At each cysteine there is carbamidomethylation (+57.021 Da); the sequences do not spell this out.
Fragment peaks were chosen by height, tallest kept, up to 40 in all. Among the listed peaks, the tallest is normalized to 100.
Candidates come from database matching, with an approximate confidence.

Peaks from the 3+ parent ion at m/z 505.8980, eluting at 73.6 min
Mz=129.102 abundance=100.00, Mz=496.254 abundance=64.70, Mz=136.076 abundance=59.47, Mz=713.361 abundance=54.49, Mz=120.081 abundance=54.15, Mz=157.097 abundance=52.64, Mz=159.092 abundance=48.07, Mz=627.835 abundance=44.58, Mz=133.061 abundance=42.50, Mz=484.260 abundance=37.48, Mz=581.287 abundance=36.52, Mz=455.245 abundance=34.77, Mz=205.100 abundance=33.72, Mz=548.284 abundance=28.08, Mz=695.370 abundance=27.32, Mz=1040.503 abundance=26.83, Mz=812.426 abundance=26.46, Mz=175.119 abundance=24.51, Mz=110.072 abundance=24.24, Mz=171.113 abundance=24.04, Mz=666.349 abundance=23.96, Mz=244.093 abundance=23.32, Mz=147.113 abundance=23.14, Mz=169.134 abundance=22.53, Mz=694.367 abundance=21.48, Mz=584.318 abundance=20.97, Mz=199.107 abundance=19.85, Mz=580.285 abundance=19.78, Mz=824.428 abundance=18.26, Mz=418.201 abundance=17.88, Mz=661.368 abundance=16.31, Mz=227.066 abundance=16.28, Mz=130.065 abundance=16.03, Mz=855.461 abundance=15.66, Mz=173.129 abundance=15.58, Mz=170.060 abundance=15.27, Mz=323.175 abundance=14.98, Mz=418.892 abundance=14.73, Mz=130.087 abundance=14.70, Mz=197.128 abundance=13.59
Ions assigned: 110.072 is imm H, 129.102 is y1-H2O, 130.087 is y1-NH3, 136.076 is imm Y, 147.113 is y1, 227.066 is b2-NH3, 244.093 is b2, 548.284 is y4, 661.368 is y5, 824.428 is y6, 1040.503 is y8
Best match: DQTMSEYLTHYK
ID confidence: 99%
PTMs: none
Elemental formula: C66H98N16O23S
Bonds covered: 6 of 11
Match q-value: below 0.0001
Observed mass: 1514.672 Da
Residues the ladder does not order: D1-Q2, T3-M4, S5-E6, T9-Y11

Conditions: Sample species: Nematostella vectensis. Digested with trypsin. Precursors were fragmented using HCD; instrument: Q Exactive.